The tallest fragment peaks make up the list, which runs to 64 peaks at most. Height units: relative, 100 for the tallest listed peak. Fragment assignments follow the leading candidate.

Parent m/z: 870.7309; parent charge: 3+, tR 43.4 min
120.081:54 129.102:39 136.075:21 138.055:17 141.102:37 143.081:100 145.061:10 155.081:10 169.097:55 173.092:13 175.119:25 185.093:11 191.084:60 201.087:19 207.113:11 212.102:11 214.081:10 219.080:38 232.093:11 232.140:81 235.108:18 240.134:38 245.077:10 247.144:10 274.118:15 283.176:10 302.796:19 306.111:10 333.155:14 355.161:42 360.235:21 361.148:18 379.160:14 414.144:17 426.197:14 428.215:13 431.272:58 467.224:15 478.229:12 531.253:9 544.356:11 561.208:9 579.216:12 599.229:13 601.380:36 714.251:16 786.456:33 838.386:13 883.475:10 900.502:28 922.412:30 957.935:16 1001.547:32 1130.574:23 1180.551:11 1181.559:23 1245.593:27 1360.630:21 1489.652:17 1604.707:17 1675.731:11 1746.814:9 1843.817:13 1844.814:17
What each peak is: 175.12 y1 +R | 232.14 y2 +G | 360.24 y3 +K | 431.27 y4 +A | 544.36 y5 +I | 601.38 y6 +G | 786.46 y8 +GQ | 900.50 y9 +N | 1001.55 y10 +T | 1130.57 y11 +E | 1360.63 y13 +DD | 1604.71 y15 +DE | 1675.73 y16 +A | 838.39 y16^2 | 1746.81 y17 +A | 1843.82 y18 +P | 922.41 y18^2 | 957.94 y19^2 +A | 219.08 b2 +SM | 306.11 b3 +S | 883.48 y9-17 | 579.22 b6-18 | 191.08 a2 | 141.10 int. AP-28 | 143.08 int. AA | 145.06 int. SG | 169.10 int. AP | 207.11 int. SF-28 | 214.08 int. SGS-18 | 232.09 int. SGS | 235.11 int. SF | 240.13 int. APA | 245.08 int. DE | 247.14 int. FV | 355.16 int. PAAD | 379.16 int. SGSF | 599.23 int. PAADED | 120.08 imm. F | 1844.81 y18 iso1
Best candidate: SMSGSFVAPAADEDDETNGQGIAKGR
How sure: 99%
Formula: C106H168N32O43S
Theoretical neutral mass: 2609.1664 Da
Share of listed intensity explained: 73%

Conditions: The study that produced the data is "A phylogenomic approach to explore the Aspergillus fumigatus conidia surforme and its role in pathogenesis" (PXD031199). Trypsin shaving of the conidial surface of four Aspergillus species (A. fumigatus, A. fischeri, A. oerlinghausenensis, A. lentulus) in resting and swollen (4 h germinated) conidia. The aim is to find surface proteins unique to A. fumigatus. Three biological replicates per species. Protease for the digest: trypsin. The mass spectrometer was Q Exactive HF.